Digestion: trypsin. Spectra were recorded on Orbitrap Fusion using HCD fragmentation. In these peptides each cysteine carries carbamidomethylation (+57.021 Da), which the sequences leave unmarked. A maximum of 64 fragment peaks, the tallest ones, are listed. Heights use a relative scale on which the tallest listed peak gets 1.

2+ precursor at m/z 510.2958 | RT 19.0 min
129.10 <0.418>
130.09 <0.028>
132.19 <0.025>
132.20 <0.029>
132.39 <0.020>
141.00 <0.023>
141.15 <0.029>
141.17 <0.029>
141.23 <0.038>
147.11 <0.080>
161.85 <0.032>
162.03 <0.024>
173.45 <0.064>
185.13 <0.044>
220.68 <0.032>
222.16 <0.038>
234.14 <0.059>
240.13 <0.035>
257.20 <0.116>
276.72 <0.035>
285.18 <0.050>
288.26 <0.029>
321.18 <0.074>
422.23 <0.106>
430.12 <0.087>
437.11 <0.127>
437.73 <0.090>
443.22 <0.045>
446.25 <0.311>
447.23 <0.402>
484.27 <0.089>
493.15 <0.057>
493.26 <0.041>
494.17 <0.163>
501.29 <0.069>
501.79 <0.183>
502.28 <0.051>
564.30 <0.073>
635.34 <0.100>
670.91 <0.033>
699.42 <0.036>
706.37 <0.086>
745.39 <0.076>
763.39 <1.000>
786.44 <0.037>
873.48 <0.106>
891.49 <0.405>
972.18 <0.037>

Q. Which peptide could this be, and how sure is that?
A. KKGAAAATSSK
ID confidence: 99%
Close rivals: -

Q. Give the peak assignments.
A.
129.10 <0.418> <y1-H2O>
130.09 <0.028> <y1-NH3>
132.19 <0.025> <none>
132.20 <0.029> <none>
132.39 <0.020> <none>
141.00 <0.023> <none>
141.15 <0.029> <none>
141.17 <0.029> <none>
141.23 <0.038> <none>
147.11 <0.080> <y1>
161.85 <0.032> <none>
162.03 <0.024> <none>
173.45 <0.064> <none>
185.13 <0.044> <none>
220.68 <0.032> <none>
222.16 <0.038> <none>
234.14 <0.059> <y2>
240.13 <0.035> <none>
257.20 <0.116> <b2>
276.72 <0.035> <none>
285.18 <0.050> <none>
288.26 <0.029> <none>
321.18 <0.074> <y3>
422.23 <0.106> <y4>
430.12 <0.087> <none>
437.11 <0.127> <none>
437.73 <0.090> <y10-NH3^2+>
443.22 <0.045> <none>
446.25 <0.311> <y10^2+>
447.23 <0.402> <none>
484.27 <0.089> <none>
493.15 <0.057> <none>
493.26 <0.041> <y5>
494.17 <0.163> <none>
501.29 <0.069> <parent-H2O^2+>
501.79 <0.183> <parent-NH3^2+>
502.28 <0.051> <none>
564.30 <0.073> <y6>
635.34 <0.100> <y7>
670.91 <0.033> <none>
699.42 <0.036> <b8>
706.37 <0.086> <y8>
745.39 <0.076> <y9-H2O>
763.39 <1.000> <y9>
786.44 <0.037> <none>
873.48 <0.106> <b10>
891.49 <0.405> <y10>
972.18 <0.037> <none>

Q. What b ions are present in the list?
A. b2, b8 and b10.